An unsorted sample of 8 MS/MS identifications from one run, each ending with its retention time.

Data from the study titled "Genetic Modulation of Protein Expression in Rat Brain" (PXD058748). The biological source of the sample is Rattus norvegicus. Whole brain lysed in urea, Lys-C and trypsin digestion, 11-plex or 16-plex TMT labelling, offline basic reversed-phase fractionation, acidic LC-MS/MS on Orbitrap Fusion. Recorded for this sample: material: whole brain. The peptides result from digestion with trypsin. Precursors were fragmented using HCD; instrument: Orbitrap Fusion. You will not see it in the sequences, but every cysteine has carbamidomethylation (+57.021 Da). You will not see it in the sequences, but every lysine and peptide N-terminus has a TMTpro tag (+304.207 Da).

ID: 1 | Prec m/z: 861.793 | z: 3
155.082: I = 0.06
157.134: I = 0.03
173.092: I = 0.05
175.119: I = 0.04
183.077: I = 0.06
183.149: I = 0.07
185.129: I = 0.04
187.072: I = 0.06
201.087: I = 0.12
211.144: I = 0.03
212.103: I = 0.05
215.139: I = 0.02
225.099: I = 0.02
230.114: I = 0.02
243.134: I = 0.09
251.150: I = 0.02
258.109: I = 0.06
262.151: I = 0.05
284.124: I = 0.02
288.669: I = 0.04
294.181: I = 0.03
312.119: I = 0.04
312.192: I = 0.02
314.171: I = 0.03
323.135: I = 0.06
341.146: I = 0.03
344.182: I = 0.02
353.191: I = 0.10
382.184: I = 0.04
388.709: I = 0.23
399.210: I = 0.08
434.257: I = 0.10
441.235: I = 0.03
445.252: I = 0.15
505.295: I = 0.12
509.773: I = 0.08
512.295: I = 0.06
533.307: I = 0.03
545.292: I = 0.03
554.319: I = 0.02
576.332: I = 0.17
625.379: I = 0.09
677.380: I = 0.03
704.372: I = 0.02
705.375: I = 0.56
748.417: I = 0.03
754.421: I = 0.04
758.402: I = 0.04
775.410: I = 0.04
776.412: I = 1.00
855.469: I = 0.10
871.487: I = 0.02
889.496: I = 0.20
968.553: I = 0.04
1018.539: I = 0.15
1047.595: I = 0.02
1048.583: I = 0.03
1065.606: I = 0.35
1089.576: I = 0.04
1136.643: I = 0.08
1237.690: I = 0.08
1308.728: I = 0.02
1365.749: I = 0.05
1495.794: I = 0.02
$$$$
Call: EAAEAIEAEGATAPLTELLHSR [99%]
Fragment ions: 175.119 is y1, 262.151 is y2, 399.210 is y3, 512.295 is y4, 625.379 is y5, 754.421 is y6, 855.469 is y7, 968.553 is y8, 1065.606 is y9, 533.307 is y9^2+, 1136.643 is y10, 1237.690 is y11, 1308.728 is y12, 1365.749 is y13, 434.257 is b1, 505.295 is b2, 576.332 is b3, 705.375 is b4, 776.412 is b5, 889.496 is b6, 1018.539 is b7, 1089.576 is b8, 382.184 is y3-17, 1047.595 is y9-18, 1048.583 is y9-17, 758.402 is b5-18, 871.487 is b6-18, 677.380 is a4, 748.417 is a5, 155.082 is internal AT-18, 157.134 is internal AI-28, 173.092 is internal AT, 183.077 is internal AE-18, 183.149 is internal PL-28, 185.129 is internal AI, 187.072 is internal EG, 201.087 is internal AE, 211.144 is internal PL, 212.103 is internal GAT-18, 215.139 is internal LT, 225.099 is internal HS, 230.114 is internal GAT, 243.134 is internal IE, 251.150 is internal LH, 258.109 is internal AEG, 294.181 is internal PLT-18, 312.192 is internal PLT, 314.171 is internal EAI, 344.182 is internal LTE, 441.235 is internal PLTE, 554.319 is internal PLTEL
Elution time: 76.2 minutes

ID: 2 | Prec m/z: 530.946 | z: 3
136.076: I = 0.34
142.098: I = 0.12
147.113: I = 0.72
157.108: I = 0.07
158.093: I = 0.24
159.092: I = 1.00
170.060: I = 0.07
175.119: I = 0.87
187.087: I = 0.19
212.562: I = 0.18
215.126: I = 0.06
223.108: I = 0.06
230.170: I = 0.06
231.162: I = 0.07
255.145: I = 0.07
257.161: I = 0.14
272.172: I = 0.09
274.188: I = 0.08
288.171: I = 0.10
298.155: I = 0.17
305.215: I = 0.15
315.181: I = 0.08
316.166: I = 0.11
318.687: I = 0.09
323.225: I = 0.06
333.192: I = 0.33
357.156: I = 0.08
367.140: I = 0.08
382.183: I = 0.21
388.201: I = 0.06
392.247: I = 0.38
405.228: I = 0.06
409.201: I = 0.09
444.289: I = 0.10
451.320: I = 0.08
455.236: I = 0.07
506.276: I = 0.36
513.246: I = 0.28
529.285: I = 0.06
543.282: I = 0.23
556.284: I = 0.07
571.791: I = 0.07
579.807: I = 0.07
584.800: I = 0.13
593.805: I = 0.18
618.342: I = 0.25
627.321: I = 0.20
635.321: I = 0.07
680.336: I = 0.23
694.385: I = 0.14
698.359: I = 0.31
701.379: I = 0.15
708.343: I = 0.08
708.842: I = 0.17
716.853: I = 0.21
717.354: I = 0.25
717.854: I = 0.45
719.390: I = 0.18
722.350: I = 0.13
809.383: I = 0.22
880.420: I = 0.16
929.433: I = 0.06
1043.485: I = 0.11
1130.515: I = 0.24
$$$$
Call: RSYASSETMVR [99%]
Fragment ions: 175.119 is y1, 274.188 is y2, 405.228 is y3, 506.276 is y4, 635.321 is y5, 722.350 is y6, 809.383 is y7, 880.420 is y8, 1043.485 is y9, 1130.515 is y10, 231.162 is b1^2+, 543.282 is b7^2+, 593.805 is b8^2+, 157.108 is y1-18, 158.093 is y1-17, 257.161 is y2-17, 388.201 is y3-17, 694.385 is b3-17, 584.800 is b8-18^2+, 136.076 is Imm-Y, 305.215 is whole tag
Elution time: 10.9 minutes

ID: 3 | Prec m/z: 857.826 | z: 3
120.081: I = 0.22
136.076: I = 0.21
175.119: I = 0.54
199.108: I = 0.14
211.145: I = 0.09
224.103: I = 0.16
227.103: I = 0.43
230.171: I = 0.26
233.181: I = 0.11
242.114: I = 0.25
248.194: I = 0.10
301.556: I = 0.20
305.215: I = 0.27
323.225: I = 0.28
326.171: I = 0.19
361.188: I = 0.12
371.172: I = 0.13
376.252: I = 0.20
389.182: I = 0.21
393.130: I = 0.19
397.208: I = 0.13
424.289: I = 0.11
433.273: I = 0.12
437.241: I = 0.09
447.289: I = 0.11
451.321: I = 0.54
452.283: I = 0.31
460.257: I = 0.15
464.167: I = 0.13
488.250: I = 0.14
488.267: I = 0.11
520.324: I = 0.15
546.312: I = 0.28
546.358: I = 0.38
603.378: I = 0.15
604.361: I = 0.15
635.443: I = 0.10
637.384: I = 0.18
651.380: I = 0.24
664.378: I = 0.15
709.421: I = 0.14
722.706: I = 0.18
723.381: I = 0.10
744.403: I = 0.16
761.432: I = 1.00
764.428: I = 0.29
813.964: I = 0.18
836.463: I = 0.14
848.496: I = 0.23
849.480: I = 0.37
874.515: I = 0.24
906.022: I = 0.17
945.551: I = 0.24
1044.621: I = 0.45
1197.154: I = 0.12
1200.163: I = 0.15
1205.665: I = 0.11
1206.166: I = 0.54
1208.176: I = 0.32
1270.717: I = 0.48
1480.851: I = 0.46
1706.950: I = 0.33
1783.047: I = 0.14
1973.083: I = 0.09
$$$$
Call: QLYRPEPLPEVALPGSFVVR [99%]
Fragment ions: 175.119 is y1, 520.324 is y4, 664.378 is y6, 761.432 is y7, 874.515 is y8, 945.551 is y9, 1044.621 is y10, 1270.717 is y12, 1480.851 is y14, 1706.950 is y16, 433.273 is b1, 546.358 is b2, 709.421 is b3, 546.312 is b6^2+, 651.380 is b8^2+, 764.428 is b10^2+, 813.964 is b11^2+, 849.480 is b12^2+, 906.022 is b13^2+, 744.403 is y7-17, 848.496 is b4-17, 199.108 is internal PE-28, 211.145 is internal PL, 224.103 is internal PGS-18, 227.103 is internal PE, 242.114 is internal PGS, 326.171 is internal PEV, 389.182 is internal PGSF, 397.208 is internal PEVA, 437.241 is internal PEPL, 488.250 is internal PGSFV, 120.081 is Imm-F, 136.076 is Imm-Y, 305.215 is whole tag
Elution time: 75.2 minutes

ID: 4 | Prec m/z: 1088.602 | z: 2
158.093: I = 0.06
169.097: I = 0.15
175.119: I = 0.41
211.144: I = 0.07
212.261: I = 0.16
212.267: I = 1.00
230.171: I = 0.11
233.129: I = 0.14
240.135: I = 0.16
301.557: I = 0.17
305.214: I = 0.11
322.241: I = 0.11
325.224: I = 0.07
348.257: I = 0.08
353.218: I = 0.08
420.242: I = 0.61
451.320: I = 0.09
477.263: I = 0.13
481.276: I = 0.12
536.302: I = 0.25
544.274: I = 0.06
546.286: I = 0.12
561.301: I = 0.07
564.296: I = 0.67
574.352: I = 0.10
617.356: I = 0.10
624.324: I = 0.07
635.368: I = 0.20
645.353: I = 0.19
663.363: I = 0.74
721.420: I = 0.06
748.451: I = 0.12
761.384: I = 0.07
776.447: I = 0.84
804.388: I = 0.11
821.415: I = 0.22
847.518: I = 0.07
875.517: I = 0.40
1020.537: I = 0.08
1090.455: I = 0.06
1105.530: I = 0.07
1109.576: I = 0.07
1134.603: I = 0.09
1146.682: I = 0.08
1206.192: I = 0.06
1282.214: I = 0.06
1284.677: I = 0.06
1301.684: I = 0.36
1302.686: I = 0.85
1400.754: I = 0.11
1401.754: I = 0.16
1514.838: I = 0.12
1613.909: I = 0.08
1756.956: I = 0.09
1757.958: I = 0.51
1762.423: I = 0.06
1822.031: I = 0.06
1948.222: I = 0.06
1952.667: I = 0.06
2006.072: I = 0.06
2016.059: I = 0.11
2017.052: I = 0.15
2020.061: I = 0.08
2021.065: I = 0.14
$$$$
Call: DGSVLVPAALQPYLGTDR [99%]
Fragment ions: 175.119 is y1, 561.301 is y5, 821.415 is y7, 1301.684 is y12, 1400.754 is y13, 1756.956 is y17, 420.242 is b1, 477.263 is b2, 564.296 is b3, 663.363 is b4, 776.447 is b5, 875.517 is b6, 158.093 is y1-17, 544.274 is y5-17, 804.388 is y7-17, 546.286 is b3-18, 645.353 is b4-18, 536.302 is a3, 635.368 is a4, 748.451 is a5, 847.518 is a6, 169.097 is internal PA, 240.135 is internal PAA, 353.218 is internal PAAL, 481.276 is internal PAALQ, 305.214 is whole tag, 1401.754 is y13 M+1
Elution time: 78.2 minutes

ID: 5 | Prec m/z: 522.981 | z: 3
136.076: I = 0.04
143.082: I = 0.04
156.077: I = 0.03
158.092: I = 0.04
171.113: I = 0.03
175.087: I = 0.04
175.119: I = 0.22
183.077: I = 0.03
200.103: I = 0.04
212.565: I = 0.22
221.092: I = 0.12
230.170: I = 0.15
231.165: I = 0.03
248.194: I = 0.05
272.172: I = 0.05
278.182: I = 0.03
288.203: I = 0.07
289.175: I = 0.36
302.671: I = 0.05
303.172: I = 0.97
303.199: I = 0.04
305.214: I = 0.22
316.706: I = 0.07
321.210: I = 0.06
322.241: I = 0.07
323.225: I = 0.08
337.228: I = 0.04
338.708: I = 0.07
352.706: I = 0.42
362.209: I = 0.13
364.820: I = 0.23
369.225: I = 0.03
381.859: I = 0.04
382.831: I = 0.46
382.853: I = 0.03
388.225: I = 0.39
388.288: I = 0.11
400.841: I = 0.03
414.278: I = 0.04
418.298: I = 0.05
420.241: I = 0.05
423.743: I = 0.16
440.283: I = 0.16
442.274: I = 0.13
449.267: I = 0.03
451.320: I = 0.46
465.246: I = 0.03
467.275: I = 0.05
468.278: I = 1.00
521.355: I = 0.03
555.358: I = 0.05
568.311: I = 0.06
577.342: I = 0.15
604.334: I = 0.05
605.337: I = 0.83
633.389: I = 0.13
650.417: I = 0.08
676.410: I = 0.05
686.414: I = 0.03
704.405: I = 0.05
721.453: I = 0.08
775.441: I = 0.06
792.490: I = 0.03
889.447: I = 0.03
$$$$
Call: YHVAAAQAK [99%]
Fragment ions: 451.320 is y1, 650.417 is y3, 721.453 is y4, 792.490 is y5, 468.278 is b1, 605.337 is b2, 303.172 is b2^2+, 704.405 is b3, 352.706 is b3^2+, 775.441 is b4, 388.225 is b4^2+, 423.743 is b5^2+, 633.389 is y3-17, 440.283 is a1, 577.342 is a2, 676.410 is a3, 143.082 is internal AA, 171.113 is internal VA, 200.103 is internal AQ, 136.076 is Imm-Y, 305.214 is whole tag
Elution time: 13.9 minutes

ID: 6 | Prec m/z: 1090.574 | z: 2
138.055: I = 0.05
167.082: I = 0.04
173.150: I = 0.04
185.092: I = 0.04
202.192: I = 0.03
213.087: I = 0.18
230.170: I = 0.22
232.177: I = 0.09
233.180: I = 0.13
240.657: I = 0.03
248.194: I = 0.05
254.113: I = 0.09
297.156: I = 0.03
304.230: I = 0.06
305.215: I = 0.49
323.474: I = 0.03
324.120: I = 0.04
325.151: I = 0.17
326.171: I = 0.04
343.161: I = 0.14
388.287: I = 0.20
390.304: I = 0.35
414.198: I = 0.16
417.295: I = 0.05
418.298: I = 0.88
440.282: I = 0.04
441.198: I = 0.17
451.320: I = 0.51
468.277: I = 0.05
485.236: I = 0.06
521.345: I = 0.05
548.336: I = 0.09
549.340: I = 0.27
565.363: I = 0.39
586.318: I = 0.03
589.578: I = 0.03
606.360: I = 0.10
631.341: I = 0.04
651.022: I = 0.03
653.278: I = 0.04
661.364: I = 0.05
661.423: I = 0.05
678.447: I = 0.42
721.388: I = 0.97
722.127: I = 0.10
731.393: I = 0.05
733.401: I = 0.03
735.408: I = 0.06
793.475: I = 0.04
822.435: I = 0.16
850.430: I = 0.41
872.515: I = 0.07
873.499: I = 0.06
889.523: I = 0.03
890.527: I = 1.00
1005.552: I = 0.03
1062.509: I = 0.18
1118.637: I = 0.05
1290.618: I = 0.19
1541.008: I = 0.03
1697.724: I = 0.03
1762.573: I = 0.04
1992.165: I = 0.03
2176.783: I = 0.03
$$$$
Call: LMGDEPDLDPDINK [99%]
Fragment ions: 451.320 is y1, 565.363 is y2, 678.447 is y3, 793.475 is y4, 890.527 is y5, 1005.552 is y6, 1118.637 is y7, 418.298 is b1, 549.340 is b2, 606.360 is b3, 721.388 is b4, 850.430 is b5, 1062.509 is b7, 1290.618 is b9, 548.336 is y2-17, 661.423 is y3-17, 872.515 is y5-18, 873.499 is y5-17, 390.304 is a1, 521.345 is a2, 822.435 is a5, 185.092 is internal PD-28, 213.087 is internal PD, 326.171 is internal PDL, 343.161 is internal DIN, 441.198 is internal PDLD, 653.278 is internal PDLDPD, 305.215 is whole tag
Elution time: 61.1 minutes

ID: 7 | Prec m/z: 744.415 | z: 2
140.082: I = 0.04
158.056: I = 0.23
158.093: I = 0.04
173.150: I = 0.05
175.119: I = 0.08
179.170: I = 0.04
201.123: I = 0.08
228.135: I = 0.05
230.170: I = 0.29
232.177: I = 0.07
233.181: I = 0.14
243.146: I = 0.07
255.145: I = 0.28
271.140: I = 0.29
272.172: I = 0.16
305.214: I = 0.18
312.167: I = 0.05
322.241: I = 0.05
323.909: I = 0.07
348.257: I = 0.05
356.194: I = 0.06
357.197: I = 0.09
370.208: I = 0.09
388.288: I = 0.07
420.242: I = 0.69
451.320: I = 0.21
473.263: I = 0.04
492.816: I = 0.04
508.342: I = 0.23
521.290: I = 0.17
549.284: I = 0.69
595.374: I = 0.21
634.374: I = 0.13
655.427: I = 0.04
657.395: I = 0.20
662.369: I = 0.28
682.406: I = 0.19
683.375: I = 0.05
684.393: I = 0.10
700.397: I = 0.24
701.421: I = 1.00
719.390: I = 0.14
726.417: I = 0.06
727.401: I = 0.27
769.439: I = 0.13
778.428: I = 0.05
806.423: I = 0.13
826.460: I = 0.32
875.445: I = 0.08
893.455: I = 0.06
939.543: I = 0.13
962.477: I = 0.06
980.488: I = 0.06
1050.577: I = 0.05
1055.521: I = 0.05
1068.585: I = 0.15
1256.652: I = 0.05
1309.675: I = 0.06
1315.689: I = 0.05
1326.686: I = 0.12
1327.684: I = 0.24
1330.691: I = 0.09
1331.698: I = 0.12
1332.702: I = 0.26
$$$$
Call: DEIGSSSGK [99%]
Fragment ions: 451.320 is y1, 508.342 is y2, 595.374 is y3, 682.406 is y4, 769.439 is y5, 826.460 is y6, 939.543 is y7, 1068.585 is y8, 420.242 is b1, 549.284 is b2, 662.369 is b3, 719.390 is b4, 806.423 is b5, 893.455 is b6, 980.488 is b7, 1050.577 is y8-18, 875.445 is b6-18, 962.477 is b7-18, 521.290 is a2, 634.374 is a3, 778.428 is a5, 305.214 is whole tag
Elution time: 14.8 minutes

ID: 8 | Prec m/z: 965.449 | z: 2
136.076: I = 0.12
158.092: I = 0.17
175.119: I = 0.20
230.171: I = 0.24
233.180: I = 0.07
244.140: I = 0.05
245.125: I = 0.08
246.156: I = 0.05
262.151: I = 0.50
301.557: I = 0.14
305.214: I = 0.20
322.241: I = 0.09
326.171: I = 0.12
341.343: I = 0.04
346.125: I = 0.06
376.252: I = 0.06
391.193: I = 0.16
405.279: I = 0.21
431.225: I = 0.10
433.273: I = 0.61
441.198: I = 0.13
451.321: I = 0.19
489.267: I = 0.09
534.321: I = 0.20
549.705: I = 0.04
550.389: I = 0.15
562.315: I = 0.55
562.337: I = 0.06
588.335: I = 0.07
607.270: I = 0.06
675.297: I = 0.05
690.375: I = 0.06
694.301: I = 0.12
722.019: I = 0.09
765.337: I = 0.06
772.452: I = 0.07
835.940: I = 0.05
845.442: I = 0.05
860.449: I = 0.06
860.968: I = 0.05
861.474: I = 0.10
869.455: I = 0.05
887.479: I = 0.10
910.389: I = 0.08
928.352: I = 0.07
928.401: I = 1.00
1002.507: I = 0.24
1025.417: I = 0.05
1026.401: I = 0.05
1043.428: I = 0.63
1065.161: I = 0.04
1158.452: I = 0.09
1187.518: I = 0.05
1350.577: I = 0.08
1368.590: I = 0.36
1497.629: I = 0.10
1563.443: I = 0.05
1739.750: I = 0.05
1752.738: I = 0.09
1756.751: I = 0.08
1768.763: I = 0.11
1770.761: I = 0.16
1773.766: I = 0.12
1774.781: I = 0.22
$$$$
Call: QEPLDDYASSEESR [90%]
Fragment ions: 175.119 is y1, 262.151 is y2, 391.193 is y3, 607.270 is y5, 694.301 is y6, 765.337 is y7, 928.401 is y8, 1043.428 is y9, 1158.452 is y10, 1368.590 is y12, 1497.629 is y13, 433.273 is b1, 562.315 is b2, 772.452 is b4, 887.479 is b5, 1002.507 is b6, 158.092 is y1-17, 244.140 is y2-18, 245.125 is y2-17, 910.389 is y8-18, 1025.417 is y9-18, 1026.401 is y9-17, 1350.577 is y12-18, 405.279 is a1, 534.321 is a2, 326.171 is internal PLD, 346.125 is internal SEE, 441.198 is internal PLDD, 675.297 is internal PLDDYA, 136.076 is Imm-Y, 305.214 is whole tag
Elution time: 24.5 minutes